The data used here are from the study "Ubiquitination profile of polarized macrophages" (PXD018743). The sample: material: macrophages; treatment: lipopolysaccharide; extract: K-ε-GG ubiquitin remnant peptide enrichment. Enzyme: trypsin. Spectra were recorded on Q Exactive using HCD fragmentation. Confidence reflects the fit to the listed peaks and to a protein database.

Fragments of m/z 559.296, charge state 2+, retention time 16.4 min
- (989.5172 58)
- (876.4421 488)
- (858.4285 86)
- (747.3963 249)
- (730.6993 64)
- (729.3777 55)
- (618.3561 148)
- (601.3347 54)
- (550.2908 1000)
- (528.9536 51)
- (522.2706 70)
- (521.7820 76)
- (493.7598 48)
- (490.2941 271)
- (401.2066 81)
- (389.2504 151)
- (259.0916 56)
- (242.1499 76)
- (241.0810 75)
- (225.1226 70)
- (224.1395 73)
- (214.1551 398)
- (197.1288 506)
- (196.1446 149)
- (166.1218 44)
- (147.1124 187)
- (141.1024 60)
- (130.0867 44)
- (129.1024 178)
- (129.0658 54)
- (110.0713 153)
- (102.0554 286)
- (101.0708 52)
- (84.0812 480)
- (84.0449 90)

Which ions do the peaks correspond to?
[(84.04, "imm. E-18"), (84.08, "imm. K-17"), (101.07, "a1"), (102.06, "imm. E"), (129.10, "y1-18"), (130.09, "y1-17"), (147.11, "y1"), (214.16, "a2"), (224.14, "b2-18"), (225.12, "b2-17"), (241.08, "internal EE-18"), (242.15, "b2"), (259.09, "internal EE"), (389.25, "y2"), (490.29, "y3"), (550.29, "prec-18(2+)"), (601.33, "y4-17"), (618.36, "y4"), (729.38, "y5-18"), (747.40, "y5"), (858.43, "y6-18"), (876.44, "y6"), (989.52, "y7")]

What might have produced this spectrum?
QIEEQTK[+114.0429]K - almost certain

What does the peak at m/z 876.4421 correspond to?
m/z 876.4421 corresponds to y6, i.e. the last 6 residues (EEQTKK), charge 1+.

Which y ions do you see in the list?
y1, y2, y3, y4, y5, y6 and y7.

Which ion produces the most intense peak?
That's prec-18(2+) at m/z 550.2908, in other words the whole peptide after loss of water.

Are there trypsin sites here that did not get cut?
Zero.